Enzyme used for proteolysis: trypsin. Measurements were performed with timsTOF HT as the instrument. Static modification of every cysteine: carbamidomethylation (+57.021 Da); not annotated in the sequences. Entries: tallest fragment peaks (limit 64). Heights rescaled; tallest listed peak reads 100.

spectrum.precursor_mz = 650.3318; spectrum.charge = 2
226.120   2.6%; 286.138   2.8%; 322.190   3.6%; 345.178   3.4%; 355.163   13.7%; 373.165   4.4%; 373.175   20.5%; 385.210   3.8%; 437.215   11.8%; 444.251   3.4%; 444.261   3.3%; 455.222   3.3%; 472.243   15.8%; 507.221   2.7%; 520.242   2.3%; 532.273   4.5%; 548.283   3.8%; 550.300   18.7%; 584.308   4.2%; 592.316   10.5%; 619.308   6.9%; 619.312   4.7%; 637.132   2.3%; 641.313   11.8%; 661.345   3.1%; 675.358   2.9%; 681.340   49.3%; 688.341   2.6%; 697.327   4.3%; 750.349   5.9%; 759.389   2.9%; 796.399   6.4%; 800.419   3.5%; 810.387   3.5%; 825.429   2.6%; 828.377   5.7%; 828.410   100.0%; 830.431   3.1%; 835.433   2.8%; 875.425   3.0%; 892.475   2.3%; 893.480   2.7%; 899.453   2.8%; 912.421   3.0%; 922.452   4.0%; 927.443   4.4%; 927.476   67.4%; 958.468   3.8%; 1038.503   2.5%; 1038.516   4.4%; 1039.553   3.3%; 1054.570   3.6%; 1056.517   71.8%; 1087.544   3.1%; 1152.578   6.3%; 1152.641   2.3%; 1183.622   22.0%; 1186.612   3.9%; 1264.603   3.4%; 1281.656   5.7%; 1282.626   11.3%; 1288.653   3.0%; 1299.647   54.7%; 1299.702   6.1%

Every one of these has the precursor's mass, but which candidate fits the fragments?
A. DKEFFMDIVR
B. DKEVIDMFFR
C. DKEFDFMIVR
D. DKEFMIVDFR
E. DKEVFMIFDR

Option: E; peptide: DKEVFMIFDR. Compare the matched b and y ions: 4 for A, 6 for B, 4 for C, 6 for D and 10 for E.

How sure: 0.99
Peaks accounted for:
- 226.12: b2-H2O
- 345.18: a3
- 355.16: b3-H2O
- 373.18: b3
- 437.22: y3
- 472.24: b4
- 550.30: y4
- 619.31: b5
- 641.31: prec-H2O++
- 681.34: y5
- 750.35: b6
- 828.41: y6
- 927.48: y7
- 1038.50: y8-H2O
- 1056.52: y8
- 1299.65: prec
Probably co-isolated: HFESPVVLFDYPKEIK/3 at m/z 650.02, with b6 697.33, b7 796.40, y7 892.48, y8 1039.55